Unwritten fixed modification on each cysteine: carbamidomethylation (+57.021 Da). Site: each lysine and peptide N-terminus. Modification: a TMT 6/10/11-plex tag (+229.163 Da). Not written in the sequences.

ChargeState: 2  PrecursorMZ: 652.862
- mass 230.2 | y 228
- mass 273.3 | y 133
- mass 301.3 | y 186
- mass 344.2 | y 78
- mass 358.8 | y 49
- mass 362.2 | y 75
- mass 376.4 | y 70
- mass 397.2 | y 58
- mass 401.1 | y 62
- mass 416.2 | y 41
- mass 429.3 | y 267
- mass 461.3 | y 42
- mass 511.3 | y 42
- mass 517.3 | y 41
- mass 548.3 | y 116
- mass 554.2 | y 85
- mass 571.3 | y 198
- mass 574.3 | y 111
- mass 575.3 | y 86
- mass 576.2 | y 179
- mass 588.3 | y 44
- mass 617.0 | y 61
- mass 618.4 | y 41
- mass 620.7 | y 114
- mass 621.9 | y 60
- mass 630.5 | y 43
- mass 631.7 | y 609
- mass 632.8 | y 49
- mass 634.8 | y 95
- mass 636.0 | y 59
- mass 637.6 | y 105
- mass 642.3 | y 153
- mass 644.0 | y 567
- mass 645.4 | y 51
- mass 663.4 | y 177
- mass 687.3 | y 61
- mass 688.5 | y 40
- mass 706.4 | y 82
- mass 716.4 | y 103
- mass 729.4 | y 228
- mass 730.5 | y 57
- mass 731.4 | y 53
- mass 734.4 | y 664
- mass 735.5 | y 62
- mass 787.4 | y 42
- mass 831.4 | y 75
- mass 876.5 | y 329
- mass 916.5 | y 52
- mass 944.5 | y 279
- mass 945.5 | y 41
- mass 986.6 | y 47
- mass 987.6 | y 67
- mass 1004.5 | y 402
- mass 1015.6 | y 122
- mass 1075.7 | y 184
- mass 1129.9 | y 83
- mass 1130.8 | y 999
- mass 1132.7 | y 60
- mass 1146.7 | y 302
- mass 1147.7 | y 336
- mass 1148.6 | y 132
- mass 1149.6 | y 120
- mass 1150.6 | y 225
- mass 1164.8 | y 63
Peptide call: AQFSAPIADR - secure
Mods: only the fixed ones; Formula: C55[13C]4H94N15[15N]O17; Monoisotopic mass: 1303.7087 Da; Share of listed intensity explained: 48%; Backbone bonds with an ion: 8 of 9; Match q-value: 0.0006; From protein: Phosphoenolpyruvate synthase (PAPYR_1266, A0ABQ8UWG6); Taxon: Paratrimastix pyriformis; Precursor neutral mass: 1303.709 Da; Termini: one end was not made by the enzyme
Peaks accounted for:
- mass 230.2 | y 228 | ion unknown
- mass 273.3 | y 133 | ion a1
- mass 301.3 | y 186 | ion b1
- mass 344.2 | y 78 | ion y3-17
- mass 358.8 | y 49 | ion unknown
- mass 362.2 | y 75 | ion unknown
- mass 376.4 | y 70 | ion unknown
- mass 397.2 | y 58 | ion unknown
- mass 401.1 | y 62 | ion unknown
- mass 416.2 | y 41 | ion unknown
- mass 429.3 | y 267 | ion b2
- mass 461.3 | y 42 | ion unknown
- mass 511.3 | y 42 | ion unknown
- mass 517.3 | y 41 | ion unknown
- mass 548.3 | y 116 | ion a3
- mass 554.2 | y 85 | ion y5-17
- mass 571.3 | y 198 | ion y5
- mass 574.3 | y 111 | ion unknown
- mass 575.3 | y 86 | ion unknown
- mass 576.2 | y 179 | ion b3
- mass 588.3 | y 44 | ion unknown
- mass 617.0 | y 61 | ion unknown
- mass 618.4 | y 41 | ion unknown
- mass 620.7 | y 114 | ion unknown
- mass 621.9 | y 60 | ion unknown
- mass 630.5 | y 43 | ion unknown
- mass 631.7 | y 609 | ion unknown
- mass 632.8 | y 49 | ion unknown
- mass 634.8 | y 95 | ion unknown
- mass 636.0 | y 59 | ion unknown
- mass 637.6 | y 105 | ion unknown
- mass 642.3 | y 153 | ion y6
- mass 644.0 | y 567 | ion precursor-18^2+
- mass 645.4 | y 51 | ion b4-18
- mass 663.4 | y 177 | ion b4
- mass 687.3 | y 61 | ion unknown
- mass 688.5 | y 40 | ion unknown
- mass 706.4 | y 82 | ion a5
- mass 716.4 | y 103 | ion b5-18
- mass 729.4 | y 228 | ion y7
- mass 730.5 | y 57 | ion y7 isotope
- mass 731.4 | y 53 | ion unknown
- mass 734.4 | y 664 | ion b5
- mass 735.5 | y 62 | ion b5 isotope
- mass 787.4 | y 42 | ion unknown
- mass 831.4 | y 75 | ion b6
- mass 876.5 | y 329 | ion y8
- mass 916.5 | y 52 | ion a7
- mass 944.5 | y 279 | ion b7
- mass 945.5 | y 41 | ion b7 isotope
- mass 986.6 | y 47 | ion unknown
- mass 987.6 | y 67 | ion unknown
- mass 1004.5 | y 402 | ion y9
- mass 1015.6 | y 122 | ion b8
- mass 1075.7 | y 184 | ion unknown
- mass 1129.9 | y 83 | ion unknown
- mass 1130.8 | y 999 | ion unknown
- mass 1132.7 | y 60 | ion unknown
- mass 1146.7 | y 302 | ion unknown
- mass 1147.7 | y 336 | ion unknown
- mass 1148.6 | y 132 | ion unknown
- mass 1149.6 | y 120 | ion unknown
- mass 1150.6 | y 225 | ion unknown
- mass 1164.8 | y 63 | ion unknown

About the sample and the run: Species of origin: Paratrimastix pyriformis. The study maps the subcellular proteome of the free-living anaerobic flagellate Paratrimastix pyriformis, which has reduced mitochondria, using LOPIT. Differential centrifugation fractions were TMT-labelled, pooled into one multiplex and split into high-pH reversed-phase fractions, to assign proteins to organelles including those of one-carbon folate metabolism. Sample conditions: material: cells; tmt channels: differential centrifugation subcellular fractions (LOPIT). Digestion of the proteins employed trypsin. Run on Orbitrap Fusion, fragmented with CID. Low-resolution MS/MS; allow 0.5 m/z on fragment masses.